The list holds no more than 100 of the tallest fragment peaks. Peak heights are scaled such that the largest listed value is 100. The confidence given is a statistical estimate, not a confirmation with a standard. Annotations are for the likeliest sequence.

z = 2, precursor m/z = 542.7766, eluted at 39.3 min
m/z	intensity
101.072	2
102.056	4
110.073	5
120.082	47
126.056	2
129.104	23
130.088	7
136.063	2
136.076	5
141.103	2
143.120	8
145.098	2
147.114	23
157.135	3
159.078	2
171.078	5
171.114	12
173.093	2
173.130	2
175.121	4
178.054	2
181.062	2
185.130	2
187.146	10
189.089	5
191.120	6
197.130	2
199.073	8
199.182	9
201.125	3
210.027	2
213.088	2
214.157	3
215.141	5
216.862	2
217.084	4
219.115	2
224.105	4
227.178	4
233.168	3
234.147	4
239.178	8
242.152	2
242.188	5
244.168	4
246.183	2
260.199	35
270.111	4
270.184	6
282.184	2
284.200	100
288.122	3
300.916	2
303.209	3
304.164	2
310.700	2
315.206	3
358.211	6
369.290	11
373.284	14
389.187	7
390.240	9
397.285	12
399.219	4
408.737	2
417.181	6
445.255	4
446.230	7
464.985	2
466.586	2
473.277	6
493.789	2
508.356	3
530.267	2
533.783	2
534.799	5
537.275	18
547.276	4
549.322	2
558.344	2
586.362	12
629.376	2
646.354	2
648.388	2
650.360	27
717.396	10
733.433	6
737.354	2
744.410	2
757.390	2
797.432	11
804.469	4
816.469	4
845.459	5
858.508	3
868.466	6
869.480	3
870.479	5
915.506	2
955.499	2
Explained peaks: imm(F) at 120.082, y(6) at 650.360, y(1) at 147.114, y(1)-H2O at 129.104, y(5) at 537.275, y(6)-CH4SO at 586.362, y(7) at 797.432, y(4) at 390.240, b(2)-H2O at 199.073, y(1)-NH3 at 130.088, y(5)-CH4SO at 473.277, y(7)-CH4SO at 733.433, y(8) at 868.466, b(4)-H2O at 417.181, a(2) at 189.089, b(3)-H2O at 270.111, b(2) at 217.084, y(8)-CH4SO at 804.469, a(1) at 102.056, y(7)++ at 399.219, y(3) at 303.209, b(3) at 288.122, y(9) at 955.499, b(5)-H2O at 530.267, y(2) at 246.183
Putative peptide: ESAFLM(ox)SGVK, very strong
Chemical formula: C47H77N11O16S
Mass error: +10.7 ppm
Backbone bonds with an ion: 9 of 9
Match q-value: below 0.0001
Precursor neutral mass: 1083.539 Da

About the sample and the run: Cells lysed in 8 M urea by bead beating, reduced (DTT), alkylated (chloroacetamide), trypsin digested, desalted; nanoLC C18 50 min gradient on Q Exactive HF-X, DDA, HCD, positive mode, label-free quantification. Recorded for this sample: material: bacterial cells; medium: meat simulation medium; time: exponential growth phase. Digestion: trypsin. Fragmentation by HCD; spectra measured on Q Exactive HF-X.